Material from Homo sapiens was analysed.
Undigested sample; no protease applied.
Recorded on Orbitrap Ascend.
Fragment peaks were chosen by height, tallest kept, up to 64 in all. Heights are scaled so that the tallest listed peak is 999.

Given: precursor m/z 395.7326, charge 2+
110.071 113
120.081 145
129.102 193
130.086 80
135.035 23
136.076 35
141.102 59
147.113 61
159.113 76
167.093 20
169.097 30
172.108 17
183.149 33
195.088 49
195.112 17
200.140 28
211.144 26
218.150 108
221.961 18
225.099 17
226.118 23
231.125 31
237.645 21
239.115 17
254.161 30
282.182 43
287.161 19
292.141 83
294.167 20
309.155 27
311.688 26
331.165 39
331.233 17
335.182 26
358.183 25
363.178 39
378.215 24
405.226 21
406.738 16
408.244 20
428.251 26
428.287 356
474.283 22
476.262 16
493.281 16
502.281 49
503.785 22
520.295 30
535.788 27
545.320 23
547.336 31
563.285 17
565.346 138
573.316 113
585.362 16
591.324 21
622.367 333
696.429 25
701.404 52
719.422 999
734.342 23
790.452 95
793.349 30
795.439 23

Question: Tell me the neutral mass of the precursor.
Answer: Taking the proton mass 1.00728 off the m/z and then multiplying by 2 gives 789.451 Da.

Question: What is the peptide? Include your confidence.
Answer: APGHPLAK, secure

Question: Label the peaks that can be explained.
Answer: 147.113 y1, 218.150 y2, 331.233 y3, 428.287 y4, 565.346 y5, 622.367 y6, 311.688 y6++, 719.422 y7, 169.097 b2, 226.118 b3, 363.178 b4, 573.316 b6, 287.161 b6++, 129.102 y1-H2O, 130.086 y1-NH3, 200.140 y2-H2O, 141.102 a2, 335.182 a4, 545.320 a6, 790.452 p, 167.093 int GH-CO, 183.149 int PL-CO, 195.088 int GH, 211.144 int PL, 282.182 int PLA, 292.141 int PGH, 405.226 int GHPL, 502.281 int PGHPL, 110.071 immonium H

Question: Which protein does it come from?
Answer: Choline/ethanolamine transporter FLVCR1 (FLVCR1, Q9Y5Y0), residues 13 to 20.

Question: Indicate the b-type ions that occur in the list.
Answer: b2, b3, b4 and b6.